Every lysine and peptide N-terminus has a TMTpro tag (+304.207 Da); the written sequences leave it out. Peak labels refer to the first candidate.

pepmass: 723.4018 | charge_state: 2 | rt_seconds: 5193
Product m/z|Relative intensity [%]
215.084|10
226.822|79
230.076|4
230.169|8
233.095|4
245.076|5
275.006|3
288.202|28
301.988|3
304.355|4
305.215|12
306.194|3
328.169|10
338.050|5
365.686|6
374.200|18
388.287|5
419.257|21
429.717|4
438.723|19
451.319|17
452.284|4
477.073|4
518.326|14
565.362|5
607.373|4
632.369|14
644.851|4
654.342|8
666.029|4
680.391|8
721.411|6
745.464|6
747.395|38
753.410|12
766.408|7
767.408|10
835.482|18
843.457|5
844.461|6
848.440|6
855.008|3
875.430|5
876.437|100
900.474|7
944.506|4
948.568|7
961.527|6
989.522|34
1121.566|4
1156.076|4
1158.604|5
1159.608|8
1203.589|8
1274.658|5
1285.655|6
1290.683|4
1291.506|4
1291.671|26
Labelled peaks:
* 288.20 = y2
* 766.41 = y6
* 452.28 = b1
* 565.36 = b2
* 680.39 = b3
* 843.46 = b4
* 1158.60 = b7
* 305.22 = tag ion
* 1159.61 = b7 isotope
ID: FLDYVTDLR
Posterior probability: 90%
Modified residues: only the fixed ones
Precursor mass error: +0.3 ppm
Intensity explained: 12%
Bond coverage: 5 of 8
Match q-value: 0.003
Residues whose order the peaks leave open: V5-D7, L8-R9

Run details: Protease: trypsin. Which instrument? Orbitrap Fusion Lumos.